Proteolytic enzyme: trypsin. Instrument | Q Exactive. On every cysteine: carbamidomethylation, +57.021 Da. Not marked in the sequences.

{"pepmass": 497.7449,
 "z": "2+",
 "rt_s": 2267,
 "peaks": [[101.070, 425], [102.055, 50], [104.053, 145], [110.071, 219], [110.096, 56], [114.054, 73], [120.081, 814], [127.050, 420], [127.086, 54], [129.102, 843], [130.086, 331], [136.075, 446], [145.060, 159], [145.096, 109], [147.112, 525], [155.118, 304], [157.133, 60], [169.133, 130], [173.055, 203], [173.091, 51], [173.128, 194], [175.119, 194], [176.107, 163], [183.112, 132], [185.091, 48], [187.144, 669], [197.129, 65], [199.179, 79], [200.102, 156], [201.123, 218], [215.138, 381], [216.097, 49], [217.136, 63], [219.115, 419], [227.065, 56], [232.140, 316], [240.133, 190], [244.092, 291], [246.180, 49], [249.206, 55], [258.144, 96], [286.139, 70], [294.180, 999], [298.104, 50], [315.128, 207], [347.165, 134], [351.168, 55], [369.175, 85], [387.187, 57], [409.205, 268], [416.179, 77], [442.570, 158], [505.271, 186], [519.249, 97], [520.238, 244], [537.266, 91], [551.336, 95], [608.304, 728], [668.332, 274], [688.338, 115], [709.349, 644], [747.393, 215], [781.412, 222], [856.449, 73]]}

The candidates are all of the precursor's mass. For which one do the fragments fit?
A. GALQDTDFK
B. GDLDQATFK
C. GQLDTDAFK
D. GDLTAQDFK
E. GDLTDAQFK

Option D, GDLTAQDFK.

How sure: very strong
Ions assigned: 101.070 imm Q, 120.081 imm F, 129.102 y1-H2O+, 130.086 y1-NH3+, 145.060 a2+, 147.112 y1+, 173.055 b2+, 258.144 a3+, 286.139 b3+, 294.180 y2+, 315.128 int AQD, 369.175 b4-H2O+, 387.187 b4+, 409.205 y3+, 416.179 int TAQD, 519.249 y4-H2O+, 520.238 y4-NH3+, 537.266 y4+, 608.304 y5+, 709.349 y6+